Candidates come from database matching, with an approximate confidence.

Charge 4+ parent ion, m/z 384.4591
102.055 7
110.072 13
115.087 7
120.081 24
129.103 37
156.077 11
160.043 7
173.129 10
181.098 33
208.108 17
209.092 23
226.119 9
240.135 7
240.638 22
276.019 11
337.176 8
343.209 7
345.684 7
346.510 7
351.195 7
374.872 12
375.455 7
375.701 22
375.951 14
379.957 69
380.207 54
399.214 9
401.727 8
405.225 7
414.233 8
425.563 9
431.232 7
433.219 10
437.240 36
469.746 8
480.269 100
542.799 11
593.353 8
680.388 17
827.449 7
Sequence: QPPQKEFSIPRAH
Reliability: 99%
Modifications: none; Formula: C69H107N21O19; Explained intensity: 67%; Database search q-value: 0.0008; Species: Homo sapiens; Neutral mass: 1533.807 Da; Residues whose order the peaks leave open: Q1-P2, P3-Q4, K5-E6, P10-A12
Assignments:
immonium E	102.055
immonium H	110.072
immonium F	120.081
y1	156.077
b2-H2O	208.108
b2-NH3	209.092
b2	226.119
y4^2	240.638
b6-H2O^2	345.684
precursor-H2O^4	379.957
precursor-NH3^4	380.207
y7-H2O^2	405.225
y7^2	414.233
b4-H2O	433.219
y11^3	437.240
y8-H2O^2	469.746
y4	480.269
y9^2	542.799
y5	593.353
y6	680.388
y7	827.449

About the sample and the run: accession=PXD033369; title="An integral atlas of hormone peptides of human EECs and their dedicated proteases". Sample species: Homo sapiens. Conditions of this sample: genotype: wild type. The peptides were not produced by a protease digestion step. Spectra were acquired on Orbitrap Exploris 480.